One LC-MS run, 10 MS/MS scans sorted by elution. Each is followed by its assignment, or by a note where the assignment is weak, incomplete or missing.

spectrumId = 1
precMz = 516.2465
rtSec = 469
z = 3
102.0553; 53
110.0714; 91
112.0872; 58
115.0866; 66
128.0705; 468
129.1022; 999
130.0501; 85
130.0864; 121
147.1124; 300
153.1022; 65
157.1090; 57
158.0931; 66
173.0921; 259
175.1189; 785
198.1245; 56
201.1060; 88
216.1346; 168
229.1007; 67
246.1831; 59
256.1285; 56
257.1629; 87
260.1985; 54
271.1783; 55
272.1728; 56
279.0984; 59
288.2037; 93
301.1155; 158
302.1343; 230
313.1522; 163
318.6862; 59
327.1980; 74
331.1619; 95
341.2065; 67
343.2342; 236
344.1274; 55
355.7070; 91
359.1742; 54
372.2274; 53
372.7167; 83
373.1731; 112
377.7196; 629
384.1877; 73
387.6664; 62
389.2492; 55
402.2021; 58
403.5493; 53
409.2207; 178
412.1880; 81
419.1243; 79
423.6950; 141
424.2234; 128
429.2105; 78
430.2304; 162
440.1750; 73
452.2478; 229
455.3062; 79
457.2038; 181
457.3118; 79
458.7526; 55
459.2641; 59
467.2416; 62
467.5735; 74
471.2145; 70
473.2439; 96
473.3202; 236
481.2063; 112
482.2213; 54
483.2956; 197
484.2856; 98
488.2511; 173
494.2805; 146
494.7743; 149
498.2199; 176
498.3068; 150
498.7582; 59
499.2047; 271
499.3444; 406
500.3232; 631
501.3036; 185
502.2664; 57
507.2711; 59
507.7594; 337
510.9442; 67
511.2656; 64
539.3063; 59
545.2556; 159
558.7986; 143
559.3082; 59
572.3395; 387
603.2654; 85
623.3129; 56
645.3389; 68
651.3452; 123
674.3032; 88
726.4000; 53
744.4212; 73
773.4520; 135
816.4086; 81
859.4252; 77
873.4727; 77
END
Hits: no confident match

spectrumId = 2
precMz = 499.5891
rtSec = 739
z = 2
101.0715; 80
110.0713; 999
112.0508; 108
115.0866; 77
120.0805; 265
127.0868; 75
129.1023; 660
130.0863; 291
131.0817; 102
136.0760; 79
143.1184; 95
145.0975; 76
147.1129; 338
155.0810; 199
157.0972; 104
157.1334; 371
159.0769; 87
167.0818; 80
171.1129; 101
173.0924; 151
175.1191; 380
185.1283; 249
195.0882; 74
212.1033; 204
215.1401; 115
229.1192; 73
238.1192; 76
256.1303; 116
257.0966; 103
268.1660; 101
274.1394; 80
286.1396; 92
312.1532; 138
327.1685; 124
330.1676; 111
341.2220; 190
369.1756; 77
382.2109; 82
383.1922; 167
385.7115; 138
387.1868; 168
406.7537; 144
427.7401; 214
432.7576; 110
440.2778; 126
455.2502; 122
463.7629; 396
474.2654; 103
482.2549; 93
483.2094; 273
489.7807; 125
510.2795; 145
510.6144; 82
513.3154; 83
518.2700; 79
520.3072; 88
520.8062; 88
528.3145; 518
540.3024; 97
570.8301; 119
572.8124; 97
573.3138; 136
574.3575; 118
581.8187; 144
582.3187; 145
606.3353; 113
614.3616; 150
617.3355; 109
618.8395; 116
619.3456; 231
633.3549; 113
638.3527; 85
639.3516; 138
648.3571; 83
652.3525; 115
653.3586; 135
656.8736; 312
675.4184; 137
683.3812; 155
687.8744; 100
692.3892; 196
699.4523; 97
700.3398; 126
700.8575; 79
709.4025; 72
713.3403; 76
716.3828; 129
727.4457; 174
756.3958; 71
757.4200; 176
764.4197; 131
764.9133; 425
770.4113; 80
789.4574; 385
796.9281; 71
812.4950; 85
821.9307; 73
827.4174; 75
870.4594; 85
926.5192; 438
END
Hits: no reliable match

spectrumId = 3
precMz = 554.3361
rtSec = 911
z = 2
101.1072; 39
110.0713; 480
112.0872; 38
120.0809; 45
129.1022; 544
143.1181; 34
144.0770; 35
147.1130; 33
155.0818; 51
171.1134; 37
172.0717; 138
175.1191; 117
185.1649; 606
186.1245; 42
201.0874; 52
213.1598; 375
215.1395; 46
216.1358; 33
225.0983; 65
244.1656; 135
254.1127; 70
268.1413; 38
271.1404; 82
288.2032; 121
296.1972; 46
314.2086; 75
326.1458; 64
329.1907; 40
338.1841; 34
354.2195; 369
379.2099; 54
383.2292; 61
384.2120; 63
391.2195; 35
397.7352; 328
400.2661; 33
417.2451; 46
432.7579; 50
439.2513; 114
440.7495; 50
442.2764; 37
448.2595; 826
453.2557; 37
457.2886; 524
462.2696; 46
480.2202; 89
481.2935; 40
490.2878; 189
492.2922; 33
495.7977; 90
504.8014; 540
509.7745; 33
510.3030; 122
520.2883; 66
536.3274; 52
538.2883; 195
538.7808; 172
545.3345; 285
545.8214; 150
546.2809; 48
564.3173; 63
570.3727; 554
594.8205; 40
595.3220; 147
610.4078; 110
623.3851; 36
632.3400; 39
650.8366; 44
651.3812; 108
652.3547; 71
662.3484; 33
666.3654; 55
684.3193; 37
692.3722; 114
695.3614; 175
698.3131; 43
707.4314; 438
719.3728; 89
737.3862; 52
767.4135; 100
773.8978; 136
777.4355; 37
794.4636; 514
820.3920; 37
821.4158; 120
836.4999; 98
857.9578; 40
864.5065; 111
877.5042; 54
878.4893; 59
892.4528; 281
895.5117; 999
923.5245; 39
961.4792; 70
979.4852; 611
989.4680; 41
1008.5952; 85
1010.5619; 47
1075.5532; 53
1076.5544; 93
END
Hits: unidentified
Some peaks fit a peptide that may have been co-isolated: KSAEQFEIR, 2+, precursor 554.29. Ions: y1 (175.12), b2 (216.14), y2 (288.20), y3 (417.25), y4 (564.32), y5 (692.37), y6 (821.42), y7 (892.45), y8 (979.49)

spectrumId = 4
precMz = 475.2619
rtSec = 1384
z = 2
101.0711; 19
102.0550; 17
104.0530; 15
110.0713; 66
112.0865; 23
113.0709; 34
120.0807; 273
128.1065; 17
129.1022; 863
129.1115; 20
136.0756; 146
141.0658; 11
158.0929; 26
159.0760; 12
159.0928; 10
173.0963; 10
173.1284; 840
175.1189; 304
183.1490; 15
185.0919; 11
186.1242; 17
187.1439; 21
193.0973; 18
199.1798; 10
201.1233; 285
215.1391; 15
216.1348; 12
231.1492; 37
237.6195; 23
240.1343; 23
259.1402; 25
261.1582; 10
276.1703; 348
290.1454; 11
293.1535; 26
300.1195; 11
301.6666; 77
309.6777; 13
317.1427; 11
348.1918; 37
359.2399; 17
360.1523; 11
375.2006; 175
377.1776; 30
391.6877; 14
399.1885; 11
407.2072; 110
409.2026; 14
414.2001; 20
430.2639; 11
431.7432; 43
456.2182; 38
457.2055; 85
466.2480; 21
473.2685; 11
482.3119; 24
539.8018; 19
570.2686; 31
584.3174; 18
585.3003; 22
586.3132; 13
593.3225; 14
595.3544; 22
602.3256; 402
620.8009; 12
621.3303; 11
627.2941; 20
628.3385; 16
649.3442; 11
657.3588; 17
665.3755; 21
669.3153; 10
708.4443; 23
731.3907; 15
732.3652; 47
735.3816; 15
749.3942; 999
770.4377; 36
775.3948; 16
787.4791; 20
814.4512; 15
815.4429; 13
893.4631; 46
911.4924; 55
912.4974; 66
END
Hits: no confident match

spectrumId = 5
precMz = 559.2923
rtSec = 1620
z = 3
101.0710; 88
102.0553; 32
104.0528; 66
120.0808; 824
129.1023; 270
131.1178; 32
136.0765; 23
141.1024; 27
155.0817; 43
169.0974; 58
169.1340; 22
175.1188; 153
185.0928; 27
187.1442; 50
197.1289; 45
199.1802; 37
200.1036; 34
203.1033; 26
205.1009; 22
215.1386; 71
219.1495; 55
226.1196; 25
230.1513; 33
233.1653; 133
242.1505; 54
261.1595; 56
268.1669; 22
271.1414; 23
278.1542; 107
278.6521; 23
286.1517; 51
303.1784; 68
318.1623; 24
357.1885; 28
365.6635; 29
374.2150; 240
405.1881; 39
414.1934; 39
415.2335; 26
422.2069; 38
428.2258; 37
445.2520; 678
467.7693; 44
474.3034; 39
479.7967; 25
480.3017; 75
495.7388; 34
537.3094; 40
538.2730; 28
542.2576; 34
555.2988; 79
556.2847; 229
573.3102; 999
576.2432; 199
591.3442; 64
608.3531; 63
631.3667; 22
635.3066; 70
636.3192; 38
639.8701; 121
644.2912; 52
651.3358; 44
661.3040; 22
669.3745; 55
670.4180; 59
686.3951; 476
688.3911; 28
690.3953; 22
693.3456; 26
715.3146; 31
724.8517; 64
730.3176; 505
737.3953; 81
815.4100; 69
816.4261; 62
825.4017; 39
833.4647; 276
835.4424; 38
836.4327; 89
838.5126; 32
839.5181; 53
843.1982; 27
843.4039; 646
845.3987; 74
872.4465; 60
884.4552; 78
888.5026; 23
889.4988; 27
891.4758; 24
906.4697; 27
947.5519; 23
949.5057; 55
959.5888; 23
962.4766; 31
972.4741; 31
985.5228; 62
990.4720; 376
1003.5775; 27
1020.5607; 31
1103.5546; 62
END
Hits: unknown

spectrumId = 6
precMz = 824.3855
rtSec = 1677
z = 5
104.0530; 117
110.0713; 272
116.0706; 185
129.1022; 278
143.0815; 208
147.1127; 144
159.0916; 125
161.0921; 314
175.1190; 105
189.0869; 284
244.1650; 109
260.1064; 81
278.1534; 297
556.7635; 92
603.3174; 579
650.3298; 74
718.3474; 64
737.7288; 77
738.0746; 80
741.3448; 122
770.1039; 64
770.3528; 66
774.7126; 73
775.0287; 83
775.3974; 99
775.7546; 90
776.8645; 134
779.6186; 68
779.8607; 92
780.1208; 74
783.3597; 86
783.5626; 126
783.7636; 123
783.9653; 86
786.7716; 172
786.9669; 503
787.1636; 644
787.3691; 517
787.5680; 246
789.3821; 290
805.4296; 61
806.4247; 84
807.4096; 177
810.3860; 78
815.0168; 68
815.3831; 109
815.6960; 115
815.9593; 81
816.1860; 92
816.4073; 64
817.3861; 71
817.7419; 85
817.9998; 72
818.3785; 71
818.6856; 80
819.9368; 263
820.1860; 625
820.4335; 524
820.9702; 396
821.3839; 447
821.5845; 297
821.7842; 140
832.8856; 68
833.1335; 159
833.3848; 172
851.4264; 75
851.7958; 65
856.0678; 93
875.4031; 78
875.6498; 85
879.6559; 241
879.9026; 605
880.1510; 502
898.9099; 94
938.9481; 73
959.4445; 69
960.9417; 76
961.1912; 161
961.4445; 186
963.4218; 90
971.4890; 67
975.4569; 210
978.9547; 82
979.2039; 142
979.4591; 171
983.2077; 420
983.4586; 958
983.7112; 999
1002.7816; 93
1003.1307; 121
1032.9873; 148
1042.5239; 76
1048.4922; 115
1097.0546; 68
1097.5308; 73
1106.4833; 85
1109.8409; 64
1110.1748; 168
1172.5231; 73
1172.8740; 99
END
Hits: none found

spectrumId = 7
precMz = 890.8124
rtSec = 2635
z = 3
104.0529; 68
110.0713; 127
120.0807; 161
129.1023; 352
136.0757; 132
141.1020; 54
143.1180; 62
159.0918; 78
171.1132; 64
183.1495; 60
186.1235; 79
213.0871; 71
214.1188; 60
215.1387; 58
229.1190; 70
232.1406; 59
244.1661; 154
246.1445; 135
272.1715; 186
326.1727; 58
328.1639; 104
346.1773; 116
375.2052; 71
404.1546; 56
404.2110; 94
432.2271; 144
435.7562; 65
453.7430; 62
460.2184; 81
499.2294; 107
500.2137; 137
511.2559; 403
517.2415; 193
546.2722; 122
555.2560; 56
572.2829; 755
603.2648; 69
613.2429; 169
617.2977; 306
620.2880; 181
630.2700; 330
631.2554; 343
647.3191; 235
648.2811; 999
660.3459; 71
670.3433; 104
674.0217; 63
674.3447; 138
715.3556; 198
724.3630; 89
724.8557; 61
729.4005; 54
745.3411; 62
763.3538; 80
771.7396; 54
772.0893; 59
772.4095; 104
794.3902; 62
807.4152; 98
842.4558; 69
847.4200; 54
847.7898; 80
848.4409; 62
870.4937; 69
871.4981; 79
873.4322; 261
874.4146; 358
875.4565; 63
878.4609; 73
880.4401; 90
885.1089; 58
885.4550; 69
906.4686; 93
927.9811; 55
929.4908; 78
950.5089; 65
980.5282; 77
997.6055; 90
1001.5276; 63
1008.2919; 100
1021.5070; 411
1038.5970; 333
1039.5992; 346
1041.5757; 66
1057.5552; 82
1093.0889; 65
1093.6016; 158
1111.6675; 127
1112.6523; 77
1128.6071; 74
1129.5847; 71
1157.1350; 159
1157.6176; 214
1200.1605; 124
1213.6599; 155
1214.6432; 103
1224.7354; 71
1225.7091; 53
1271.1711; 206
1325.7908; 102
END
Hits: unknown

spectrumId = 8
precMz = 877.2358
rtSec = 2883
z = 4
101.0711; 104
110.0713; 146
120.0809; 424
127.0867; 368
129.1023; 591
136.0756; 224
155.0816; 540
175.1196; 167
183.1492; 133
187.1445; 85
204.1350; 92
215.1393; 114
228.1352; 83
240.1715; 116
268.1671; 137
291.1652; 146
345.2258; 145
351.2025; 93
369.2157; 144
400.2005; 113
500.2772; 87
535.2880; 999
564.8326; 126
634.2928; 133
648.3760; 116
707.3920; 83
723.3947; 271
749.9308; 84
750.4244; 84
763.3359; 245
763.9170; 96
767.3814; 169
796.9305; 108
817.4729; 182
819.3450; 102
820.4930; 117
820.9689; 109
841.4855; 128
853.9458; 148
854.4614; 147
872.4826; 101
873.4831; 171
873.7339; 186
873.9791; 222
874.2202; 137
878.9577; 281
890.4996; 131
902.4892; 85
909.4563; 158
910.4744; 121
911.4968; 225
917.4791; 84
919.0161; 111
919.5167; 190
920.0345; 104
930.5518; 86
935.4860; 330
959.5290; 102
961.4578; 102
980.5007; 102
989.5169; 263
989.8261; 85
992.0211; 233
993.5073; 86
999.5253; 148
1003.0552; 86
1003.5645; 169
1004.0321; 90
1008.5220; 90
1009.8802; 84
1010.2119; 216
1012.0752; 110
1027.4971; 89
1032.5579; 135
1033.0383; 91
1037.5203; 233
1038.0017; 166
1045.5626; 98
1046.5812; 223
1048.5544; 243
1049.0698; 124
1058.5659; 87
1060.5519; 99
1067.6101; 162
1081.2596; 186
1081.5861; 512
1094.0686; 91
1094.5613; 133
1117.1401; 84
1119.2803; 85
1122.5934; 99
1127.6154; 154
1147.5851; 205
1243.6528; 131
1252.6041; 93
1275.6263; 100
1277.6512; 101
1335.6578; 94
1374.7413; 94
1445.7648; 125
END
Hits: no reliable match

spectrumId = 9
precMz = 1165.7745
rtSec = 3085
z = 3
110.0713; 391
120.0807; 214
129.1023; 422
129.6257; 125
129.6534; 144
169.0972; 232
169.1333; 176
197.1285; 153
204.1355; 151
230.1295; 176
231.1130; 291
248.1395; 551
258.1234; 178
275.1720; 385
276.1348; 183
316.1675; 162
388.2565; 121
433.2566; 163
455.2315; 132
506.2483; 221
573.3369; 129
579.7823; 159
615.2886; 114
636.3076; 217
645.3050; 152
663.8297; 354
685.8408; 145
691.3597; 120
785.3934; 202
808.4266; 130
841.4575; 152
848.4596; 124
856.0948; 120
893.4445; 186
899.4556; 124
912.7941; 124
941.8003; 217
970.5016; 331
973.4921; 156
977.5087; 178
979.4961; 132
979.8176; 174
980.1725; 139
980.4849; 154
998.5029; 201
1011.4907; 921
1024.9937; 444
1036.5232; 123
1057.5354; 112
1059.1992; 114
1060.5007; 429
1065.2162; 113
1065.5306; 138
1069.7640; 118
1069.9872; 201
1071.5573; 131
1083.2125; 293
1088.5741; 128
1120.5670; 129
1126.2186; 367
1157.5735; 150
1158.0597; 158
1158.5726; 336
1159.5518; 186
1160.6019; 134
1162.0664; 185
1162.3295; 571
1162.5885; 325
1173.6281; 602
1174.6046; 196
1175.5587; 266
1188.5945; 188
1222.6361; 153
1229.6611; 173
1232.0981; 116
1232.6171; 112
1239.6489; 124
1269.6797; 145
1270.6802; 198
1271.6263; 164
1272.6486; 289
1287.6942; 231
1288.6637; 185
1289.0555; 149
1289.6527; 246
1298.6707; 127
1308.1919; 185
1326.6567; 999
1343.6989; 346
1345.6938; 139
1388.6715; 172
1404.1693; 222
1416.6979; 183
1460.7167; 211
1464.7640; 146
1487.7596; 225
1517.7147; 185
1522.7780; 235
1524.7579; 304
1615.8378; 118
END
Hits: no confident match

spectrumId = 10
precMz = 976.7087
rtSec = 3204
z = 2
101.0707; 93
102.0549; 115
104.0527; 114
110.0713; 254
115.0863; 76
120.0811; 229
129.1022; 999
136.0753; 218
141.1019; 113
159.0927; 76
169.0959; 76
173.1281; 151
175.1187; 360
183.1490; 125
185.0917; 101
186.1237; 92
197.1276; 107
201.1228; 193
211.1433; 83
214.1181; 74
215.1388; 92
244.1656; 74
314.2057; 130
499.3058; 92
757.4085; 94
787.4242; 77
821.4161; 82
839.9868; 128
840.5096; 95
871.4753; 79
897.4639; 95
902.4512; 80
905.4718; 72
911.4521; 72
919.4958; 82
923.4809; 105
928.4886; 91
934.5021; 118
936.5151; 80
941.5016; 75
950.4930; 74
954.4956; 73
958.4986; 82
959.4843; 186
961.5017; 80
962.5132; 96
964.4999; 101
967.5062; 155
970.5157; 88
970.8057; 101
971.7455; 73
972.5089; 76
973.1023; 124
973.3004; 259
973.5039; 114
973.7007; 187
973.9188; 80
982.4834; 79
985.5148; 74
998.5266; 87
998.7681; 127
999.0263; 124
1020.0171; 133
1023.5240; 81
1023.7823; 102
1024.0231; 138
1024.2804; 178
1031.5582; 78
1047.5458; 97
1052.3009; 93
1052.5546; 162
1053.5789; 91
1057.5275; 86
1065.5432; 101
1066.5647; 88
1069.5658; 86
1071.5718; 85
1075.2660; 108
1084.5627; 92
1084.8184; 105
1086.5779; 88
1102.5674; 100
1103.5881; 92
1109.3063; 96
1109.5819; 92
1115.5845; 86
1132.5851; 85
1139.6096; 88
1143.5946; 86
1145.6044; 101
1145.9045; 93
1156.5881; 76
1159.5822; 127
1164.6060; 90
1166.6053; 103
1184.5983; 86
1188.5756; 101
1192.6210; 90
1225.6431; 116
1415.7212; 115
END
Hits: not identified

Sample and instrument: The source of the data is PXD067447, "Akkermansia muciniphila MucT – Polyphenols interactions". Species of origin: Akkermansia muciniphila ATCC BAA-835. Sample details: strain: MucT (ATCC BAA-835); material: cells; medium: basal medium; treatment: vehicle control; time: 12 h. The protease used was trypsin. Acquired on Orbitrap Exploris 480 with HCD.